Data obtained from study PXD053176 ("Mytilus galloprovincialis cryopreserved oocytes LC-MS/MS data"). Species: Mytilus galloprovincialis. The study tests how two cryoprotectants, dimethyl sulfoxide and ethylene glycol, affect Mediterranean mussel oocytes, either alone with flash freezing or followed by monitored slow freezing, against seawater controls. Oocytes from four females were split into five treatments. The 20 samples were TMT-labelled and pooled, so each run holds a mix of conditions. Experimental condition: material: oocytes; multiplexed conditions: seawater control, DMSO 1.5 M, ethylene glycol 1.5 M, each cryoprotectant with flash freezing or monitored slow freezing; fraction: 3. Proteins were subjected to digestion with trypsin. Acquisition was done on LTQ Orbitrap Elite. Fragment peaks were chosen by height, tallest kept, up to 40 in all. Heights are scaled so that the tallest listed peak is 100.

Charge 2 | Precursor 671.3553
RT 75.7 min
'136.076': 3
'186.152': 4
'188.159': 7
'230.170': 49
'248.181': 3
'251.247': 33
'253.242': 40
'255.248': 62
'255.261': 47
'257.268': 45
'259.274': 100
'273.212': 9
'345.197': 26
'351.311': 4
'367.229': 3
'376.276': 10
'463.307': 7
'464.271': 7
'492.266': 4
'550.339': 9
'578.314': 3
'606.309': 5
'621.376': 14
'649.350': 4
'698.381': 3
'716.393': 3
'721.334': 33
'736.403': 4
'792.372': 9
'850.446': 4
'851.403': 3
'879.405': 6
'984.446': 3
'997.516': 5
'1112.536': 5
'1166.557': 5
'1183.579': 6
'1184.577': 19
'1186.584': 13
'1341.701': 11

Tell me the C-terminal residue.
K = lysine.

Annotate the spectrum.
230.170  cleaved tag
345.197  b1
376.276  y1
463.307  y2
464.271  a2
492.266  b2
550.339  y3
578.314  a3
606.309  b3
621.376  y4
721.334  b4
736.403  y5
792.372  b5
850.446  y6
851.403  a6
879.405  b6
997.516  y7
1341.701  p

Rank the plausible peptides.
[TMT6plex]-DFNDASSK[TMT6plex]
P(correct): 99%
Close rivals: -

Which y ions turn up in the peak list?
y1, y2, y3, y4, y5, y6 and y7.

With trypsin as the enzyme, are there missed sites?
Missed cleavages: none.

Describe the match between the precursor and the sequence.
Taking 671.3562 as the calculated m/z, the error equals -1.3 ppm.